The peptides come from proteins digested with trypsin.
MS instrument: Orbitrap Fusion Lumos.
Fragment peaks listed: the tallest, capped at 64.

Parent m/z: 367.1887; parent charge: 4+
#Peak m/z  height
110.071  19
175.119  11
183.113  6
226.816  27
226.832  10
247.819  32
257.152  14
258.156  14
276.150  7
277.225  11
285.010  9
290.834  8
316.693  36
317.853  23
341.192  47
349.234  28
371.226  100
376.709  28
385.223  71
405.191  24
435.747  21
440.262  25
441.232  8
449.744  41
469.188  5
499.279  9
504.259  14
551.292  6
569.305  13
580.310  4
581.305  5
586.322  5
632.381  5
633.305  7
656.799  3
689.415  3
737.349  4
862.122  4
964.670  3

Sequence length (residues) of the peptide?
9 residues.

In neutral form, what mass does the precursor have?
(m/z − 1.00728) × 4 = 1464.726 Da.

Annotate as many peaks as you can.
175.119 -> y1 +R; 469.188 -> y3 +M[Oxidation]M[Oxidation]; 632.381 -> b3 +[TMTpro]-RGN; 316.693 -> b3 2+; 385.223 -> b4 2+ +H; 257.152 -> b4 3+; 449.744 -> b5 2+ +E; 499.279 -> b6 2+ +V; 258.156 -> y2-CH4SO; 405.191 -> y3-CH4SO; 504.259 -> y4-CH4SO; 633.305 -> y5-CH4SO; 376.709 -> b4-NH3 2+; 441.232 -> b5-NH3 2+; 110.071 -> H immonium

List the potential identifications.
[TMTpro]-RGNHEVM[Oxidation]M[Oxidation]R
Estimated probability: 98%

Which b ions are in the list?
b3, b4, b5 and b6.

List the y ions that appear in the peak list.
y1 and y3.